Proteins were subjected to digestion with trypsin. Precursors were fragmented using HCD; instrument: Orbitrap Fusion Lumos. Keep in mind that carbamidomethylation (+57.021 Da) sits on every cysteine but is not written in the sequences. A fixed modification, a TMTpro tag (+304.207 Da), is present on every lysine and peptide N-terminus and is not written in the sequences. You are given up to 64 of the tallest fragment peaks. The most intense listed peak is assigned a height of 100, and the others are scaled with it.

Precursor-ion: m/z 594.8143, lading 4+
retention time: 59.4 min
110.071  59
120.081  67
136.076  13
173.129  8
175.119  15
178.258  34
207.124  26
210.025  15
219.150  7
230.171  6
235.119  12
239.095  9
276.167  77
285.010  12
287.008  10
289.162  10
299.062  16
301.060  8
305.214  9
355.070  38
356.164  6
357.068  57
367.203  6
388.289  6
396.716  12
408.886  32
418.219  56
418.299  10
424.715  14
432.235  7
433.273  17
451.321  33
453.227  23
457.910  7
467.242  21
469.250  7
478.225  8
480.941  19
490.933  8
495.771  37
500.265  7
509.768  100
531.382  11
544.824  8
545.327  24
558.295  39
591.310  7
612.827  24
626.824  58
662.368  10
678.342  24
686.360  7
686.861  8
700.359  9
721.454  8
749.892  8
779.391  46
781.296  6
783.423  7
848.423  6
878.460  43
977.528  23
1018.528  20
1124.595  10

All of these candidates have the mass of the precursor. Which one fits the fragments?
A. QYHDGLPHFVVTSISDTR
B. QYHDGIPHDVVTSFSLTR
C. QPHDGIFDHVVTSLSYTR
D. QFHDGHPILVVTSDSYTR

Choose A, QYHDGLPHFVVTSISDTR.

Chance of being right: 0.99
Peak labels: imm(H) (110.071), imm(F) (120.081), imm(Y) (136.076), y1+ (175.119), int(PH-CO) (207.124), int(PH) (235.119), y2+ (276.167), intact tag (305.214), b3++ (367.203), b8+++ (418.219), b4++ (424.715), b1+ (433.273), b5++ (453.227), b9+++ (467.242), y4+ (478.225), b10+++ (500.265), b6++ (509.768), b7++ (558.295), y5+ (591.310), b8++ (626.824), y6+ (678.342), b9++ (700.359), b10++ (749.892), y7+ (779.391), b4+ (848.423), y8+ (878.460), y9+ (977.528), b6+ (1018.528), y10+ (1124.595)